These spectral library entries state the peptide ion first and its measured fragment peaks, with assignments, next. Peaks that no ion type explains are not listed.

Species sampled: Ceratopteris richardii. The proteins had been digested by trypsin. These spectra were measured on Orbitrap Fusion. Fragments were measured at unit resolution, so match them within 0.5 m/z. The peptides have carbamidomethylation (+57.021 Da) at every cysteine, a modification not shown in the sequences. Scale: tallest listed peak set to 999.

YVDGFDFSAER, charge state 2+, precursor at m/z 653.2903
235.2 237 a2
263.0 97 b2
462.3 109 y4
522.4 77 y9++
571.7 77 y10++
609.5 364 y5
610.5 82 y5 iso1
644.5 623 precursor-H2O++
724.3 279 y6
725.3 90 y6 iso1
844.5 73 b7
871.5 80 y7
928.4 217 y8
929.5 125 y8 iso1
931.6 77 b8
1043.4 999 y9
1044.5 335 y9 iso1
ID confidence: confident, 99%

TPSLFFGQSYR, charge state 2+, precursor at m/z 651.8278
199.1 67 b2
268.1 64 b3-H2O
338.2 56 y2
381.2 141 b4-H2O
399.1 111 b4
425.2 128 y3
452.9 100 y7++
528.2 154 b5-H2O
529.3 53 b5-H2O iso1
546.2 132 b5
547.1 59 b5 iso1
552.8 125 y9++
593.2 43 y5-NH3
601.4 360 y10++
610.3 541 y5
611.3 113 y5 iso1
642.9 591 precursor-H2O++
675.5 99 b6-H2O
676.4 55 b6-H2O iso1
693.4 77 b6
757.4 713 y6
758.3 233 y6 iso1
878.5 44 b8
904.4 999 y7
905.4 335 y7 iso1
965.6 38 b9
1017.5 197 y8
1018.5 110 y8 iso1
1104.6 263 y9
1105.5 118 y9 iso1
1128.6 60 b10
1129.7 47 b10 iso1
ID confidence: confident, 99%

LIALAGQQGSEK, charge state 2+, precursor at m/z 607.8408
199.2 98 a2
227.1 133 b2
298.1 179 b3
411.3 78 b4
420.2 112 y4
454.3 180 a5
482.3 414 b5
483.3 72 b5 iso1
494.8 340 y10++
548.3 125 y5
551.3 77 y11++
599.1 841 precursor-H2O++
639.3 75 a7
676.3 77 y6
733.3 999 y7
734.4 200 y7 iso1
795.5 88 b8
804.4 688 y8
805.4 153 y8 iso1
852.5 83 b9
917.5 262 y9
939.6 79 b10
988.5 639 y10
989.5 345 y10 iso1
1068.6 61 b11
ID confidence: confident, 99%

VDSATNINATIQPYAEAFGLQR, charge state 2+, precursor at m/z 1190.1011
620.4 72 y5
691.4 91 y6
820.5 138 y7
869.4 72 b9-NH3
886.5 52 b9
891.4 64 y8
953.5 67 y17++
987.5 51 b10
1082.6 212 b11-H2O
1083.6 109 b11-H2O iso1
1100.6 172 b11
1140.7 68 y21++
1151.6 999 y10
1152.6 420 y10 iso1
1210.7 95 b12-H2O
1228.7 199 b12
1229.6 50 b12 iso1
1262.6 132 y11-NH3
1279.7 564 y11
1280.6 318 y11 iso1
1392.8 138 y12
1393.8 93 y12 iso1
1493.8 333 y13
1494.9 122 y13 iso1
1564.8 150 y14
1678.9 282 y15
1680.0 217 y15 iso1
1906.9 82 b18
ID confidence: confident, 99%

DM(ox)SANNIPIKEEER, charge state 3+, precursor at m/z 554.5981
263.0 70 b2
304.1 33 y2
350.2 28 b3
403.2 26 b4-H2O
450.9 104 y7++
507.3 20 y8++
516.4 50 y13+++
545.3 114 y4-NH3
546.2 24 y4-NH3 iso1
564.5 21 y9++
621.4 136 y10++
657.0 212 y11++
671.0 28 b12-H2O++
691.5 155 y12-H2O++
700.5 999 y12++
900.5 31 y7
901.4 18 y7 iso1
ID confidence: confident, 99%